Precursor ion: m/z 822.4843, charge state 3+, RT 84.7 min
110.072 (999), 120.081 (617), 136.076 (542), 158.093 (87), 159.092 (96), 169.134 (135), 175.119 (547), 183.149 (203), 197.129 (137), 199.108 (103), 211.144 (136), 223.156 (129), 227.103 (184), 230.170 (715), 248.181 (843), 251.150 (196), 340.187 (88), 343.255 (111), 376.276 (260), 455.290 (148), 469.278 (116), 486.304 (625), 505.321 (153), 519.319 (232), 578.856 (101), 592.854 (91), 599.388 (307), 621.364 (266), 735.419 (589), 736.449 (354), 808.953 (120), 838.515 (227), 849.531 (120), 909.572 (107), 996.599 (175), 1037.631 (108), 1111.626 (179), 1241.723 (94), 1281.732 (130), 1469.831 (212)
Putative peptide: [TMT6plex]-LRPIAEQFGIDFLHLPITR
Assignment confidence: firm, 99%
Chemical formula: C113[13C]4H186N29[15N]O28 | Mass error: +6.2 ppm | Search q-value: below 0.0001 | Measured neutral mass: 2464.431 Da
What each peak is: y1+ = 175.119; y4+ = 486.304; y5+ = 599.388; y6+ = 736.449; y7+ = 849.531; y8+ = 996.599; y9+ = 1111.626; y11+ = 1281.732; b1+ = 343.255; b6+ = 909.572; b6++ = 455.290; b7+ = 1037.631; b7++ = 519.319; b8++ = 592.854; b9+ = 1241.723; b9++ = 621.364; b11+ = 1469.831; b11++ = 735.419; b12++ = 808.953; y1-NH3+ = 158.093; y4-NH3+ = 469.278; internal PI-CO = 183.149; internal PI = 211.144; internal LH-CO = 223.156; internal LH = 251.150; H immonium = 110.072; F immonium = 120.081; whole tag = 230.170

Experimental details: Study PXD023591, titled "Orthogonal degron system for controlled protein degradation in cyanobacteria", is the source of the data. Sample from Synechococcus elongatus PCC 7942 = FACHB-805. The sample: strain: PCC 7942; method: TMT labelling, nanoLC-MS/MS Q Exactive HF-X, HCD DDA; mixed conditions: uninduced, 2 h induced, 4 h induced degron system (3 replicates each). The digestion used trypsin.